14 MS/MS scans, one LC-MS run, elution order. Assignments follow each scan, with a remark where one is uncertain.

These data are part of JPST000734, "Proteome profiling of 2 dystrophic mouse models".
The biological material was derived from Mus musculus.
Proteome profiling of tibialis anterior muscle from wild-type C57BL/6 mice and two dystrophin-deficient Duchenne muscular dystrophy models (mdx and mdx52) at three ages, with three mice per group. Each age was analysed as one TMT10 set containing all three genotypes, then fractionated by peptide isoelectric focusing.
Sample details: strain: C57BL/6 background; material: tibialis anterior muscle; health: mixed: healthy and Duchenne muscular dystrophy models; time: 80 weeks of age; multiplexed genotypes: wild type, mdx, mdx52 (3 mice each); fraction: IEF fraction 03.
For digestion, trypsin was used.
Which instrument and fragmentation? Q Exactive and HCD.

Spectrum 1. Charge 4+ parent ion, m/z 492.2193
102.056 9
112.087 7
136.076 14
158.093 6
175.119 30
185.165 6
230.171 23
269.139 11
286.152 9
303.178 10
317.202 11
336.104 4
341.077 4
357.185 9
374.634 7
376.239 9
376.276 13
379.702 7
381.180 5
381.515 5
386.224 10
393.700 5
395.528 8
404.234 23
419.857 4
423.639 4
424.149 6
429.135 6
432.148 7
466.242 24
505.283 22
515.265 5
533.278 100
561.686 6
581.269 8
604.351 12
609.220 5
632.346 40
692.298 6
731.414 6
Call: (+229.16)-SSEVVLSGDDEDYQR and a calcium ion in place of two protons (+37.947 Da), position not fixed by the fragments (0.90)
Protein: AHNAK nucleoprotein (Ahnak, E9Q616)
Measured neutral mass: 1964.848 Da
Fragment ions: [(175.119, "y(1)"), (303.178, "y(2)"), (466.242, "y(3)"), (581.269, "y(4)"), (374.634, "y(5)^2+"), (432.148, "y(6)^2+"), (561.686, "y(9)^2+"), (317.202, "b(1)"), (404.234, "b(2)"), (533.278, "b(3)"), (632.346, "b(4)"), (731.414, "b(5)"), (158.093, "y(1)-NH3"), (286.152, "y(2)-NH3"), (609.220, "y(10)-H2O^2+"), (386.224, "b(2)-H2O"), (515.265, "b(3)-H2O"), (376.239, "a(2)"), (505.283, "a(3)"), (604.351, "a(4)"), (102.056, "immonium E"), (112.087, "immonium R-NH3"), (136.076, "immonium Y"), (230.171, "cleaved tag")]

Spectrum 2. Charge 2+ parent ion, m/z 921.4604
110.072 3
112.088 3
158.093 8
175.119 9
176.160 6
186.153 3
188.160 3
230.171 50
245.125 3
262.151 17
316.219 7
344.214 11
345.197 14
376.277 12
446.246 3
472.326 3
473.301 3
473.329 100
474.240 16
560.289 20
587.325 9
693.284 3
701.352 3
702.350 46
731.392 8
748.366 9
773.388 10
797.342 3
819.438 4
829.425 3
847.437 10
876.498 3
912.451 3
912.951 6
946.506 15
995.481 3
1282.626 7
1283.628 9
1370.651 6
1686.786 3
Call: (+229.16)-NTDTSVVVSW(+3.99)EESR (0.85)
Modified residues: a TMT 6/10/11-plex tag on the N-terminus and oxidation to kynurenine on W10
Protein: Myomesin-1 (Myom1, Q62234)
Measured neutral mass: 1840.906 Da
Fragment ions: [(175.119, "y(1)"), (262.151, "y(2)"), (797.342, "y(6)"), (995.481, "y(8)"), (1282.626, "y(11)"), (344.214, "b(1)"), (560.289, "b(3)"), (748.366, "b(5)"), (847.437, "b(6)"), (946.506, "b(7)"), (158.093, "y(1)-NH3"), (245.125, "y(2)-NH3"), (693.284, "y(5)-NH3"), (829.425, "b(6)-H2O"), (316.219, "a(1)"), (819.438, "a(6)"), (912.451, "precursor-H2O^2+"), (912.951, "precursor-NH3^2+"), (112.088, "immonium R-NH3"), (230.171, "cleaved tag"), (1283.628, "y(11) M+1")]

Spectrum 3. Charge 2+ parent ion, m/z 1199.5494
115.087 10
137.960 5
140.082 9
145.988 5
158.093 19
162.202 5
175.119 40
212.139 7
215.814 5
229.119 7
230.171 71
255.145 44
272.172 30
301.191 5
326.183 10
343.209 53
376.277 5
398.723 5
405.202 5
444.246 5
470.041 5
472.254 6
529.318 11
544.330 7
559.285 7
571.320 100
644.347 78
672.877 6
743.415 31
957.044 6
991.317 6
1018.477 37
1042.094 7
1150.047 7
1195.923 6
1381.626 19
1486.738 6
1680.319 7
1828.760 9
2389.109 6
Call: (+229.16)-AK(+100.02)DVC(+57.02)DSC(+57.02)SFNVDVEAPR (0.90)
Modified residues: a TMT 6/10/11-plex tag on the N-terminus, succinylation on K2, carbamidomethylation on C5 and carbamidomethylation on C8
Protein: Myosin-binding protein C, fast-type (Mybpc2, Q5XKE0)
Measured neutral mass: 2397.084 Da
Fragment ions: [(175.119, "y(1)"), (272.172, "y(2)"), (343.209, "y(3)"), (472.254, "y(4)"), (571.320, "y(5)"), (529.318, "b(2)"), (644.347, "b(3)"), (743.415, "b(4)"), (1018.477, "b(6)"), (158.093, "y(1)-NH3"), (255.145, "y(2)-NH3"), (326.183, "y(3)-NH3"), (229.119, "internal-VE"), (230.171, "cleaved tag")]

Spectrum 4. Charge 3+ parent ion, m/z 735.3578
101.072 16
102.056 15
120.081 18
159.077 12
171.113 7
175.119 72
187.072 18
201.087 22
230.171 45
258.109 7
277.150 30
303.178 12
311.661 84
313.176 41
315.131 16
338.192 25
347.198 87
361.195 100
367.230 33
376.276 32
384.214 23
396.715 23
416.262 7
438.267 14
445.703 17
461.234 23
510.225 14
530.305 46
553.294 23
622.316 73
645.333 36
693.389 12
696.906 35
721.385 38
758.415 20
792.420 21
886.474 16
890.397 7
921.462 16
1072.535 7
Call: (+229.16)-HADS(+79.97)VAELGEQIDNLQR (0.99)
Modified residues: a TMT 6/10/11-plex tag on the N-terminus and phosphorylation on S4
Measured neutral mass: 2203.052 Da
Fragment ions: [(175.119, "y(1)"), (303.178, "y(2)"), (416.262, "y(3)"), (530.305, "y(4)"), (645.333, "y(5)"), (758.415, "y(6)"), (886.474, "y(7)"), (1072.535, "y(9)"), (367.230, "b(1)"), (438.267, "b(2)"), (553.294, "b(3)"), (277.150, "b(3)^2+"), (890.397, "b(6)"), (445.703, "b(6)^2+"), (510.225, "b(7)^2+"), (622.316, "b(4)-H3PO4"), (311.661, "b(4)-H3PO4^2+"), (721.385, "b(5)-H3PO4"), (361.195, "b(5)-H3PO4^2+"), (792.420, "b(6)-H3PO4"), (396.715, "b(6)-H3PO4^2+"), (921.462, "b(7)-H3PO4"), (461.234, "b(7)-H3PO4^2+"), (159.077, "internal-AD-CO"), (171.113, "internal-VA"), (187.072, "internal-AD"), (201.087, "internal-AE"), (258.109, "internal-EQ"), (315.131, "internal-GEQ"), (101.072, "immonium Q"), (102.056, "immonium E"), (230.171, "cleaved tag")]

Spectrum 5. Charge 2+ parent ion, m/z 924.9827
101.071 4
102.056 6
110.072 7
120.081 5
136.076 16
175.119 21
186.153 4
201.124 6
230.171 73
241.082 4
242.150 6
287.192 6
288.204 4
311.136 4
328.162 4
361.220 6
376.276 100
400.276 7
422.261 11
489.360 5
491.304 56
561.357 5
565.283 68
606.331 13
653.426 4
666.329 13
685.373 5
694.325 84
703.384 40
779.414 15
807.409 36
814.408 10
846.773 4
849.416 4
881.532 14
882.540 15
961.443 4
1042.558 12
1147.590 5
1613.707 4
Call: (+229.16)-GYDEIPLEPN(+0.98)DK(+229.16) (0.99)
Modified residues: a TMT 6/10/11-plex tag on the N-terminus, deamidation on N10 and a TMT 6/10/11-plex tag on K12
Protein: Titin (Ttn, A2ASS6)
Measured neutral mass: 1847.951 Da
Fragment ions: [(376.276, "y(1)"), (491.304, "y(2)"), (606.331, "y(3)"), (703.384, "y(4)"), (1042.558, "y(7)"), (287.192, "b(1)"), (565.283, "b(3)"), (694.325, "b(4)"), (807.409, "b(5)"), (685.373, "y(4)-H2O"), (814.408, "y(5)-H2O"), (422.261, "a(2)"), (666.329, "a(4)"), (779.414, "a(5)"), (102.056, "immonium E"), (136.076, "immonium Y"), (230.171, "cleaved tag")]

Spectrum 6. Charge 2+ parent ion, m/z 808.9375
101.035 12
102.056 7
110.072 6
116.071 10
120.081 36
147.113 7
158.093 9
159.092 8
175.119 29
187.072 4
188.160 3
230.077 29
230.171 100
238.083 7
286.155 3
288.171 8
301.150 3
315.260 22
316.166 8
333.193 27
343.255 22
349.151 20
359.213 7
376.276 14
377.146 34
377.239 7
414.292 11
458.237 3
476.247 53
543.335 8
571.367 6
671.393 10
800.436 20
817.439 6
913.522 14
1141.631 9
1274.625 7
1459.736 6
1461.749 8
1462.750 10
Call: (+229.16)-IAEQELLDASE(+14.02)R (0.90)
Modified residues: a TMT 6/10/11-plex tag on the N-terminus and methylation on E11
Measured neutral mass: 1615.860 Da
Fragment ions: [(175.119, "y(1)"), (476.247, "y(4)"), (817.439, "y(7)"), (1274.625, "y(11)"), (343.255, "b(1)"), (414.292, "b(2)"), (543.335, "b(3)"), (671.393, "b(4)"), (800.436, "b(5)"), (913.522, "b(6)"), (1141.631, "b(8)"), (158.093, "y(1)-NH3"), (301.150, "y(2)-NH3"), (458.237, "y(4)-H2O"), (315.260, "a(1)"), (102.056, "immonium E"), (230.171, "cleaved tag")]

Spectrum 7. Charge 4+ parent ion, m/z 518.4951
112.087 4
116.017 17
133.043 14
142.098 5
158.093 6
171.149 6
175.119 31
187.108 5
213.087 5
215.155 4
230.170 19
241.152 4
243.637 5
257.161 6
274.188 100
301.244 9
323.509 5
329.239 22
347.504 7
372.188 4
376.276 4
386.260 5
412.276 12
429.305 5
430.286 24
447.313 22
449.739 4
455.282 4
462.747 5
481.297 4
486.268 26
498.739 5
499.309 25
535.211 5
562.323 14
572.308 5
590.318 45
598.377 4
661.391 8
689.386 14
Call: (+229.16)-VTC(+57.02)VVVDVSEDDPDVR plus a calcium ion in place of two protons (+37.947 Da), site not determined (0.90)
Protein: MAb 110 heavy chain (HC, A0A0F7QZE4)
Measured neutral mass: 2069.951 Da
Fragment ions: [(175.119, "y(1)"), (274.188, "y(2)"), (486.268, "y(4)"), (243.637, "y(4)^2+"), (535.211, "y(9)^2+"), (329.239, "b(1)"), (430.286, "b(2)"), (590.318, "b(3)"), (689.386, "b(4)"), (158.093, "y(1)-NH3"), (257.161, "y(2)-NH3"), (372.188, "y(3)-NH3"), (412.276, "b(2)-H2O"), (572.308, "b(3)-H2O"), (301.244, "a(1)"), (562.323, "a(3)"), (661.391, "a(4)"), (187.108, "internal-VS"), (213.087, "internal-DP"), (112.087, "immonium R-NH3"), (133.043, "immonium C(cam)"), (230.170, "cleaved tag")]

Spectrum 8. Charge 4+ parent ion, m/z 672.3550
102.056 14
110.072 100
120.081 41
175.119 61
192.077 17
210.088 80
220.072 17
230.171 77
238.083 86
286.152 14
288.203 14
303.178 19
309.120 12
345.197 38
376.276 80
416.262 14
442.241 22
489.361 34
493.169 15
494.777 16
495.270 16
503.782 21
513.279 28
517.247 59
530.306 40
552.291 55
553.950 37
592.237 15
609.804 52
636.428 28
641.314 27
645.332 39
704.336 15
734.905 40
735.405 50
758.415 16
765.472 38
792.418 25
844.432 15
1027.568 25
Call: (+229.16)-DGDK(+229.16)NN(+0.98)DGRIDFDEFLK(+229.16) (0.70) / (+229.16)-DGDK(+229.16)N(+0.98)NDGRIDFDEFLK(+229.16) (0.30)
Protein: Troponin C, skeletal muscle (Tnnc2, P20801)
Measured neutral mass: 2685.391 Da
Fragment ions for the leading candidate: [(376.276, "y(1)"), (489.361, "y(2)"), (636.428, "y(3)"), (765.472, "y(4)"), (1027.568, "y(6)"), (734.905, "y(10)^2+"), (792.418, "y(11)^2+"), (345.197, "b(1)"), (517.247, "b(3)"), (494.777, "b(5)^2+"), (552.291, "b(6)^2+"), (609.804, "b(7)^2+"), (553.950, "b(11)^3+"), (641.314, "b(13)^3+"), (442.241, "internal-DGRI"), (102.056, "immonium E"), (120.081, "immonium F"), (230.171, "cleaved tag"), (735.405, "y(10)^2+ M+1")]

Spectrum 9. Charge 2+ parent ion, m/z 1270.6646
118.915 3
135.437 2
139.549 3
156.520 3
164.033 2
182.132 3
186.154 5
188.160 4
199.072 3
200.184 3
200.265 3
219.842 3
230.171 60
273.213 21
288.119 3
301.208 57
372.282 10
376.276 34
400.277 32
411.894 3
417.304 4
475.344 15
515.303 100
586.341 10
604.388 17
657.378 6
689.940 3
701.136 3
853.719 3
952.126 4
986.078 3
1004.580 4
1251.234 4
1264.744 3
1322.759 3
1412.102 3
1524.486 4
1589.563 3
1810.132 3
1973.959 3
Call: (+229.16)-AVN(+0.98)AAGLSEYSQDSEAIEVK(+229.16) (0.90)
Modified residues: a TMT 6/10/11-plex tag on the N-terminus, deamidation on N3 and a TMT 6/10/11-plex tag on K20
Protein: Myomesin-1 (Myom1, Q62234)
Measured neutral mass: 2539.315 Da
Fragment ions: [(376.276, "y(1)"), (475.344, "y(2)"), (604.388, "y(3)"), (1004.580, "y(7)"), (301.208, "b(1)"), (400.277, "b(2)"), (515.303, "b(3)"), (586.341, "b(4)"), (657.378, "b(5)"), (273.213, "a(1)"), (372.282, "a(2)"), (288.119, "internal-SEA"), (230.171, "cleaved tag")]

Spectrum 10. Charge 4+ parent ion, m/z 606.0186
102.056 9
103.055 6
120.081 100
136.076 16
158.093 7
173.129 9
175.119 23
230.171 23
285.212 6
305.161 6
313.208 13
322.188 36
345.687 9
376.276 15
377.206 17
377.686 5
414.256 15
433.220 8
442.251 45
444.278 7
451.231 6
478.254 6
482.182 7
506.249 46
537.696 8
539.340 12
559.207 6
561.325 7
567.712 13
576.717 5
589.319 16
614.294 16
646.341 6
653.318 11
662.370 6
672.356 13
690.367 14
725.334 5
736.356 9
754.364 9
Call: (+229.16)-M(+15.99)EFTVTSLDENQEYEFR, carrying a potassium ion in place of a proton (+37.956 Da) at an undetermined site (0.90)
Protein: Titin (Ttn, A2ASS6)
Measured neutral mass: 2420.045 Da
Fragment ions: [(175.119, "y(1)"), (322.188, "y(2)"), (451.231, "y(3)"), (614.294, "y(4)"), (576.717, "y(8)^2+"), (377.206, "b(1)"), (506.249, "b(2)"), (653.318, "b(3)"), (754.364, "b(4)"), (158.093, "y(1)-NH3"), (305.161, "y(2)-NH3"), (433.220, "y(3)-H2O"), (567.712, "y(8)-H2O^2+"), (442.251, "b(2)-CH4SO"), (589.319, "b(3)-CH4SO"), (690.367, "b(4)-CH4SO"), (736.356, "b(4)-H2O"), (478.254, "a(2)"), (102.056, "immonium E"), (120.081, "immonium F"), (136.076, "immonium Y"), (230.171, "cleaved tag")]

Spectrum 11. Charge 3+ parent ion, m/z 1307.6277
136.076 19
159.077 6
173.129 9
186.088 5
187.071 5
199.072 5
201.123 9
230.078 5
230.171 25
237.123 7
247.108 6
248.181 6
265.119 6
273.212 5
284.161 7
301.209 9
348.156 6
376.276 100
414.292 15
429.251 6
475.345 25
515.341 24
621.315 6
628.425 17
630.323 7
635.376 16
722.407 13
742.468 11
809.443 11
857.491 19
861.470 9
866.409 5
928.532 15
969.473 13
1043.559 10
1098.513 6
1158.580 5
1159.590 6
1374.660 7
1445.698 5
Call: (+229.16)-ALTINDADDTDAGTYTVTVENANNLEC(+57.02)SSC(+57.02)VK(+229.16) as its M+1 isotope (0.95)
Modified residues: a TMT 6/10/11-plex tag on the N-terminus, carbamidomethylation on C27, carbamidomethylation on C30 and a TMT 6/10/11-plex tag on K32
Protein: Titin (Ttn, A2ASS6)
Measured neutral mass: 3919.861 Da (M+1 peak)
Fragment ions: [(376.276, "y(1)"), (475.345, "y(2)"), (635.376, "y(3)"), (722.407, "y(4)"), (809.443, "y(5)"), (969.473, "y(6)"), (1098.513, "y(7)"), (301.209, "b(1)"), (414.292, "b(2)"), (515.341, "b(3)"), (628.425, "b(4)"), (742.468, "b(5)"), (857.491, "b(6)"), (928.532, "b(7)"), (1043.559, "b(8)"), (1158.580, "b(9)"), (1374.660, "b(11)"), (1445.698, "b(12)"), (273.212, "a(1)"), (159.077, "internal-GT"), (173.129, "internal-TV-CO"), (186.088, "internal-NA"), (187.071, "internal-DA"), (201.123, "internal-TV"), (230.078, "internal-ND"), (237.123, "internal-TY-CO"), (247.108, "internal-TY-H2O"), (265.119, "internal-TY"), (136.076, "immonium Y"), (230.171, "cleaved tag"), (1159.590, "b(9) M+1")]

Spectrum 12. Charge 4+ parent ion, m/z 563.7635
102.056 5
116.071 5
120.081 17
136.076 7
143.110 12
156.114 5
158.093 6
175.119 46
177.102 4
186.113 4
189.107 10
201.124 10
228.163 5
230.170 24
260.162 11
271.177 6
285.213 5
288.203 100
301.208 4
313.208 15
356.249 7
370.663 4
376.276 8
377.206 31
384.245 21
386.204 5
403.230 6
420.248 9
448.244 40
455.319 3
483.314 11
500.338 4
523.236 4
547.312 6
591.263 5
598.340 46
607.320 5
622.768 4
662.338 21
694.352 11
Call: (+229.16)-M(+15.99)AVDISESEAIESGFDIR plus a potassium ion in place of a proton (+37.956 Da), site not determined (0.90)
Protein: Titin (Ttn, A2ASS6)
Measured neutral mass: 2251.025 Da
Fragment ions: [(175.119, "y(1)"), (288.203, "y(2)"), (403.230, "y(3)"), (607.320, "y(5)"), (694.352, "y(6)"), (523.236, "y(9)^2+"), (377.206, "b(1)"), (448.244, "b(2)"), (547.312, "b(3)"), (662.338, "b(4)"), (158.093, "y(1)-NH3"), (271.177, "y(2)-NH3"), (386.204, "y(3)-NH3"), (622.768, "y(11)-NH3^2+"), (384.245, "b(2)-CH4SO"), (483.314, "b(3)-CH4SO"), (598.340, "b(4)-CH4SO"), (420.248, "a(2)"), (201.124, "internal-IS"), (102.056, "immonium E"), (120.081, "immonium F"), (230.170, "cleaved tag")]

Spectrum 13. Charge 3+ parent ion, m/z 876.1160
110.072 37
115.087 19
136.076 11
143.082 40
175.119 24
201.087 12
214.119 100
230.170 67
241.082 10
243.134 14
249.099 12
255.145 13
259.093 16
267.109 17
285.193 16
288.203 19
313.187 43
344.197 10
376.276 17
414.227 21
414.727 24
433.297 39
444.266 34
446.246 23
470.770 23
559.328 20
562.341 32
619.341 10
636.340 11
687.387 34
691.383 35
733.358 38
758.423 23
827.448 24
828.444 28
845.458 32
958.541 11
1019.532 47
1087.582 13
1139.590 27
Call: (+229.16)-SELQASLEEAEAS(-18.01)LEHEEGK(+229.16) (0.60) / (+229.16)-SELQASLEEAEASLE(-18.01)HEEGK(+229.16) (0.20)
Protein: Myosin-4 (Myh4, Q5SX39)
Measured neutral mass: 2625.326 Da
Fragment ions for the leading candidate: [(376.276, "y(1)"), (433.297, "y(2)"), (562.341, "y(3)"), (691.383, "y(4)"), (828.444, "y(5)"), (414.727, "y(5)^2+"), (1139.590, "y(8)"), (446.246, "b(2)"), (559.328, "b(3)"), (687.387, "b(4)"), (758.423, "b(5)"), (845.458, "b(6)"), (958.541, "b(7)"), (1087.582, "b(8)"), (827.448, "b(6)-H2O"), (201.087, "internal-EA"), (241.082, "internal-EE-H2O"), (243.134, "internal-EL"), (249.099, "internal-EH-H2O"), (259.093, "internal-EE"), (267.109, "internal-EH"), (313.187, "internal-LQA"), (110.072, "immonium H"), (230.170, "cleaved tag")]

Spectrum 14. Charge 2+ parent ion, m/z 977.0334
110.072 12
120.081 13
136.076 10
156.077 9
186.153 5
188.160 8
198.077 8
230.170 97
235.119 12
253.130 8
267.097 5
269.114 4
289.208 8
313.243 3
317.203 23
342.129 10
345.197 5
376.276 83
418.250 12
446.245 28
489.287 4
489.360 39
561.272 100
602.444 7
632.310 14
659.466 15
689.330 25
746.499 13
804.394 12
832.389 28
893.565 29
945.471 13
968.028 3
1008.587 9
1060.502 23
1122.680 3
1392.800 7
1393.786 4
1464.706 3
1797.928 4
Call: (+229.16)-SEDAGE(+14.02)LDFSGLLK(+229.16) (0.90)
Modified residues: a TMT 6/10/11-plex tag on the N-terminus, methylation on E6 and a TMT 6/10/11-plex tag on K14
Protein: Myosin-binding protein C, fast-type (Mybpc2, Q5XKE0)
Measured neutral mass: 1952.052 Da
Fragment ions: [(376.276, "y(1)"), (489.360, "y(2)"), (602.444, "y(3)"), (659.466, "y(4)"), (746.499, "y(5)"), (893.565, "y(6)"), (1008.587, "y(7)"), (1392.800, "y(11)"), (317.203, "b(1)"), (446.245, "b(2)"), (561.272, "b(3)"), (632.310, "b(4)"), (689.330, "b(5)"), (832.389, "b(6)"), (945.471, "b(7)"), (1060.502, "b(8)"), (1464.706, "b(12)"), (289.208, "a(1)"), (418.250, "a(2)"), (804.394, "a(6)"), (968.028, "precursor-H2O^2+"), (120.081, "immonium F"), (230.170, "cleaved tag")]